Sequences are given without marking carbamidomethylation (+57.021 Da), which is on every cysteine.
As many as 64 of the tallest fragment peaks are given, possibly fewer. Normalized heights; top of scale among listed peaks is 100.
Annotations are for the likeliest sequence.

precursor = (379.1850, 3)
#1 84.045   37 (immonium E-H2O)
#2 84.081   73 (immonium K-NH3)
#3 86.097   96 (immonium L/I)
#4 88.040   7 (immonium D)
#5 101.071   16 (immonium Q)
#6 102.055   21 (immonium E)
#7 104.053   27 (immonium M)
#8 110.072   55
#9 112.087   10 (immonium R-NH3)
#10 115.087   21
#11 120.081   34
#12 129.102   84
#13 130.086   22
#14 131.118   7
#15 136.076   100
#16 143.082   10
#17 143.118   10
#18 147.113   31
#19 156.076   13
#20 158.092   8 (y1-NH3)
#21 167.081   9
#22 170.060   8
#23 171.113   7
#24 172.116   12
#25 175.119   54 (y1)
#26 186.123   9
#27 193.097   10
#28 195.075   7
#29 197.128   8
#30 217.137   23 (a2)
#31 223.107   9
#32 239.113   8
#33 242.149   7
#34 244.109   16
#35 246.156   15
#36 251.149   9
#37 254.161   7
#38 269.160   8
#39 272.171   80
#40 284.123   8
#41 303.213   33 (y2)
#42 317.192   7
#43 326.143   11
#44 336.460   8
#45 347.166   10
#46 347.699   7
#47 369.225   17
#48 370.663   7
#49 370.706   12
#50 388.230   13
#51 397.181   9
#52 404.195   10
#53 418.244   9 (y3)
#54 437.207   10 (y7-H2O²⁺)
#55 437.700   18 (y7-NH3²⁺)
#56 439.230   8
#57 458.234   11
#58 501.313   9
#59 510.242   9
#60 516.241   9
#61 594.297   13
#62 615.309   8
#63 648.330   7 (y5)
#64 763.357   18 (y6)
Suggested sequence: MLQDTEDKR (99%)
Modified residues: none
Elemental formula: C45H78N14O18S
Theoretical neutral mass: 1134.5339 Da
Error: -0.7 ppm
Intensity explained: 37%
Backbone bonds with an ion: 5 of 8
Precursor neutral mass: 1134.533 Da

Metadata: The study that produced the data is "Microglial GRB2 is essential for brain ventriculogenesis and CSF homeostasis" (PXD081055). Organism(s): Mus musculus. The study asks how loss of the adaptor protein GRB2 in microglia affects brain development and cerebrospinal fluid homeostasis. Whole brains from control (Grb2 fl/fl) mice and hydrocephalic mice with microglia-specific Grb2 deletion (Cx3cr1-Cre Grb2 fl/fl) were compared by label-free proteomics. Whole brain lysed in RIPA, reduced, alkylated, chloroform/methanol precipitated, LysC/trypsin digested, C18 desalted; nanoLC (nanoACQUITY C18, 180 min gradient) on Q Exactive Plus, data-dependent top-20 HCD, label-free quantification. The peptides come from proteins digested with trypsin. Setup: Q Exactive Plus, HCD.